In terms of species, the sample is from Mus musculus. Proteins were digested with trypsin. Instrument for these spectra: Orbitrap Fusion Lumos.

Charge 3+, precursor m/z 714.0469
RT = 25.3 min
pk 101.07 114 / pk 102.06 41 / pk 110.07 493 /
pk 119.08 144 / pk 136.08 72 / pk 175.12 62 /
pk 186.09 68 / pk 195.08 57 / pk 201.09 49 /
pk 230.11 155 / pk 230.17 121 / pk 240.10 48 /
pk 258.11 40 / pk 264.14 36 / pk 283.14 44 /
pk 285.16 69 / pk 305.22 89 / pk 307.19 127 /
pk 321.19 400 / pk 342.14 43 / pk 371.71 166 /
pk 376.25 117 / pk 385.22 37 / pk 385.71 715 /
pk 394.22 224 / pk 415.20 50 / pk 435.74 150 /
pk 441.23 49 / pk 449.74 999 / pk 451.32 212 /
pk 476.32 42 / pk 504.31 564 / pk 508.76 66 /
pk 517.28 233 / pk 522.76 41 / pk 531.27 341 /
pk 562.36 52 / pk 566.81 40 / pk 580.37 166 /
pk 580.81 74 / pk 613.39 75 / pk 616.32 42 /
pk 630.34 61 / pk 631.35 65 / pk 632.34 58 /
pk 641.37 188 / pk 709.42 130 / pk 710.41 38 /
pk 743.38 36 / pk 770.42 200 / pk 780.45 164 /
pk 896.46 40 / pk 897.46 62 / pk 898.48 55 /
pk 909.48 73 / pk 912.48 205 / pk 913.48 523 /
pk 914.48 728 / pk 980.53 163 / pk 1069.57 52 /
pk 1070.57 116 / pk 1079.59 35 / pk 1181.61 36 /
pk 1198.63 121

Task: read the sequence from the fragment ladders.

Neutral precursor mass: 2139.119 Da, from m/z 714.0469 at charge 3+.

y ions, from the C-terminus, starting at water plus a proton (19.018):
y1 451.32: +432.30 = K(+304.21)
y2 580.37: +129.05 = E
y4 780.45: +200.08 = a mass that would fit A + E
y5 909.48: +129.03 = E
y6 980.53: +71.05 = A
y7 1079.59: +99.06 = V
MH+ - last y ion: 1060.54 = an unread stretch

The b series goes from the N-terminus, and its starting value is a proton (1.007):
b1 376.25: +375.24 = A with the terminal +304.21
b2 504.31: +128.06 = Q
b3 641.37: +137.06 = H
b4 770.42: +129.05 = E
b5 898.48: +128.06 = Q

Between the cleavages of b 898.48 and y 1079.59, by the precursor mass: 163.06 = Y

Sequence with mass gaps: [TMTpro]-AQHEQYVAE[200.08 Da]EK[TMTpro].

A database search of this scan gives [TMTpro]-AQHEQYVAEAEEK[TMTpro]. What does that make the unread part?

200.08 Da is AE, whose residues add up to 200.080.
Whole peptide: calculated 2139.109 Da, measured 2139.119.

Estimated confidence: high, 99%
Peak assignments: {"451.32": "y1", "580.37": "y2", "780.45": "y4", "909.48": "y5", "980.53": "y6", "1079.59": "y7", "376.25": "b1", "504.31": "b2", "641.37": "b3", "321.19": "b3++", "770.42": "b4", "385.71": "b4++", "898.48": "b5", "449.74": "b5++", "531.27": "b6++", "580.81": "b7++", "562.36": "y2-H2O", "522.76": "b6-NH3++", "476.32": "a2", "1070.57": "precursor++", "201.09": "internal AE", "230.11": "internal EQ-CO", "240.10": "internal EQ-H2O", "258.11": "internal EQ", "101.07": "Q immonium", "102.06": "E immonium", "110.07": "H immonium", "136.08": "Y immonium", "305.22": "cleaved tag"}